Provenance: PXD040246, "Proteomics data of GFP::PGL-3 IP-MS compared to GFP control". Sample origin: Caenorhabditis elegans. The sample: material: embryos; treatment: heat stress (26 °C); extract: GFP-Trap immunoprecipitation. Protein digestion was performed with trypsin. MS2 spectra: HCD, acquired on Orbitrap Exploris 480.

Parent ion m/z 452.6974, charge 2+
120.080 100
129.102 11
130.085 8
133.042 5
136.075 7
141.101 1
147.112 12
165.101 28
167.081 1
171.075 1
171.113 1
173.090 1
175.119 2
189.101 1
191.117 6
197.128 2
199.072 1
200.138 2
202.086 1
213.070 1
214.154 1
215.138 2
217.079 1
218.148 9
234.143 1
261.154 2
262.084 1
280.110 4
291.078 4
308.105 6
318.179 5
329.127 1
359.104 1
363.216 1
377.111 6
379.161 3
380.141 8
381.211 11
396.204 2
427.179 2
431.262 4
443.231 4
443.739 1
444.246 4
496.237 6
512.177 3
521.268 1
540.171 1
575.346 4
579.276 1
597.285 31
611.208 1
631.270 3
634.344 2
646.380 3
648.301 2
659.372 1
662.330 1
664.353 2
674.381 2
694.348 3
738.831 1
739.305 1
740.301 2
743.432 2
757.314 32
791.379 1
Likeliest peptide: FC[Carbamidomethyl]TDYAK [firm, 99%]
Elemental formula: C40H57N9O13S
Theoretical neutral mass: 903.3797 Da
Explained intensity: 69%
Backbone bonds with an ion: 6 of 6
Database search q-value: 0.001
Organism: Caenorhabditis elegans
Precursor neutral mass: 903.380 Da
Residues whose order the peaks leave open: none
Peak labels: 120.080 -> immonium F; 129.102 -> y1-H2O+; 130.085 -> y1-NH3+; 133.042 -> immonium C(cam); 136.075 -> immonium Y; 147.112 -> y1+; 199.072 -> int. TD-H2O; 200.138 -> y2-H2O+; 217.079 -> int. TD; 218.148 -> y2+; 262.084 -> int. C[Carbamidomethyl]T; 280.110 -> a2+; 308.105 -> b2+; 377.111 -> int. C[Carbamidomethyl]TD; 379.161 -> y6++; 380.141 -> int. TDY; 381.211 -> y3+; 496.237 -> y4+; 540.171 -> int. C[Carbamidomethyl]TDY; 579.276 -> y5-H2O+; 597.285 -> y5+; 739.305 -> y6-H2O+; 757.314 -> y6+